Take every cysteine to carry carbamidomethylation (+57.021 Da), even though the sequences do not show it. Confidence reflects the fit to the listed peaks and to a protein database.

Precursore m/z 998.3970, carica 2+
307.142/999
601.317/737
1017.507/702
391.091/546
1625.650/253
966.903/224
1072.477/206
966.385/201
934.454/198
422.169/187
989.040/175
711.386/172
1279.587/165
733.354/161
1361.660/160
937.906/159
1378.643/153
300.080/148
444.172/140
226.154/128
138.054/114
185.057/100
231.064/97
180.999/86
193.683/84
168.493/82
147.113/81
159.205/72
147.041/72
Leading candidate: DCDYYM[+15.9949]DQRPTIDCK (confidence 0.99)
PTMs: oxidation on M6
Molecular formula: C81H122N22O31S3
Theoretical neutral mass: 1994.7808 Da
Bonds covered: 7 of 14
Source protein: Uncharacterized protein (MEDL_47722, A0A8S3TN38)
Location: 560-574
Taxon: Mytilus edulis
Ions assigned: {"147.113": "y1", "307.142": "y2", "391.091": "b3", "422.169": "y3", "733.354": "y6", "1017.507": "y8", "1279.587": "y10", "1378.643": "y11-CH4SO", "1625.650": "b13-CH4SO"}

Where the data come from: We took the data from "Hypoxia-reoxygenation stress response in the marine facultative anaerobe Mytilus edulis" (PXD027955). Derived from Mytilus edulis. Experimental condition: material: digestive gland mitochondria; extract: phosphoprotein enrichment; treatment: normoxic control. The digest was prepared with trypsin. What were the spectra measured on? Q Exactive.